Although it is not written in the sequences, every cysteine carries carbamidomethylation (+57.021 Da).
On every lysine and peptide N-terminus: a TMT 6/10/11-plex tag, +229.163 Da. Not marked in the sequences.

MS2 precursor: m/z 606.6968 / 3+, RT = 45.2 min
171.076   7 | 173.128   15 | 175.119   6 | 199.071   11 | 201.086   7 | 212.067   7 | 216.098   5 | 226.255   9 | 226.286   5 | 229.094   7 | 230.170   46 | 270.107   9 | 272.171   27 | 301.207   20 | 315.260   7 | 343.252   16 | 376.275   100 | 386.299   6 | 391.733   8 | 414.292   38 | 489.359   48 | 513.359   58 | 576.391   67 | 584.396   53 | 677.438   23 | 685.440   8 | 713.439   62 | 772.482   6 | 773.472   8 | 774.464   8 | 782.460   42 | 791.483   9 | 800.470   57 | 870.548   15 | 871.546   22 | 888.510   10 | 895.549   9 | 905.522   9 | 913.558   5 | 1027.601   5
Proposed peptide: AIVAESLNNTSIK [very high]
PTMs: only the fixed ones
Chemical formula: C74[13C]8H142N18[15N]2O25
Explained intensity: 79%
Cleavages seen: 12 of 12
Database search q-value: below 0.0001
Peaks accounted for:
201.086,int(AE)
216.098,int(NT)
229.094,int(NN)
230.170,tag ion
301.207,b1
376.275,y1
386.299,a2
414.292,b2
489.359,y2
513.359,b3
576.391,y3
584.396,b4
677.438,y4
685.440,a5
713.439,b5
773.472,y5-H2O
782.460,b6-H2O
791.483,y5
800.470,b6
895.549,b7-H2O
905.522,y6
913.558,b7
1027.601,b8

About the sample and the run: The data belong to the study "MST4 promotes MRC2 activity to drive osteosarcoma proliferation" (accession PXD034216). The sample was taken from Homo sapiens. Recorded for this sample: strain: SaOS-2; material: osteosarcoma cells; tmt mix: MST4 overexpression and empty vector control, three replicates each. For digestion, trypsin was used. Fragmentation by HCD; spectra measured on Orbitrap Fusion.